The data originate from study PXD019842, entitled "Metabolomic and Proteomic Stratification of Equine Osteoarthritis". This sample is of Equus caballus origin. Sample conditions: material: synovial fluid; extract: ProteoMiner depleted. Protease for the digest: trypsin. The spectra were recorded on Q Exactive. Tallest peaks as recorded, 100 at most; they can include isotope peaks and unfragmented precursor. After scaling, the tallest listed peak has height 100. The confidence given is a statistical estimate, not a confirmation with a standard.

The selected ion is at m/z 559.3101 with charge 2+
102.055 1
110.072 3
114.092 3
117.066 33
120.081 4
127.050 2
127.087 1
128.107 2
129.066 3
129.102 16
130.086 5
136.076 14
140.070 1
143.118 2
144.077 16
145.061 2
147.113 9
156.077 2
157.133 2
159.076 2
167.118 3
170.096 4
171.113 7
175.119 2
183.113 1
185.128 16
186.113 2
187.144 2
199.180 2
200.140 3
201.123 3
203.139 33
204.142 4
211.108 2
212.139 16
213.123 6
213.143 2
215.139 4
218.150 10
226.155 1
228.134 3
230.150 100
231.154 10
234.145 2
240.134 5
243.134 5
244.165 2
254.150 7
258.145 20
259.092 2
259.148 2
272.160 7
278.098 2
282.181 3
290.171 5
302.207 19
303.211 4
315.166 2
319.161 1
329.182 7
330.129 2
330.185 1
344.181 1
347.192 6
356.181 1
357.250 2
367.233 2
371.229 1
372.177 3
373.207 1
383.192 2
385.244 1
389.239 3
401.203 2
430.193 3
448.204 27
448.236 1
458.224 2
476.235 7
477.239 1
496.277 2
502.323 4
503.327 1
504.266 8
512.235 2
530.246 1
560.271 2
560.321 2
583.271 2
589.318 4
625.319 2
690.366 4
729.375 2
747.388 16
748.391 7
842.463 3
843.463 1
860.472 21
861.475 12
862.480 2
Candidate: [Carbamidomethyl]-SLLGTLEEAK, probable, 85%
Mods: carbamidomethylation on the N-terminus; Monoisotopic mass: 1116.6027 Da; Precursor error: +2.7 ppm; Matched intensity: 58%; Organism: Equus caballus; Neutral mass: 1116.606 Da
Matched peaks: 102.055 is E immonium, 117.066 is a1+, 129.102 is y1-H2O+, 130.086 is y1-NH3+, 143.118 is LG-CO internal, 145.061 is b1+, 147.113 is y1+, 159.076 is GT internal, 171.113 is LG internal, 187.144 is TL-CO internal, 200.140 is y2-H2O+, 201.123 is y2-NH3+, 215.139 is TL internal, 218.150 is y2+, 230.150 is a2+, 231.154 is a2+ isotope, 240.134 is b2-H2O+, 243.134 is LE internal, 254.150 is LGT-H2O internal, 258.145 is b2+, 259.092 is EE internal, 259.148 is b2+ isotope, 272.160 is LGT internal, 329.182 is y3-H2O+, 330.129 is EEA internal, 330.185 is y3-H2O+ isotope, 344.181 is TLE internal, 347.192 is y3+, 371.229 is b3+, 372.177 is LEE internal, 385.244 is LLGT internal, 401.203 is GTLE internal, 458.224 is y4-H2O+, 476.235 is y4+, 477.239 is y4+ isotope, 589.318 is y5+, 690.366 is y6+, 729.375 is y7-H2O+, 747.388 is y7+, 748.391 is y7+ isotope, 842.463 is y8-H2O+, 843.463 is y8-H2O+ isotope, 860.472 is y8+, 861.475 is y8+ isotope, 862.480 is y8+ 2nd isotope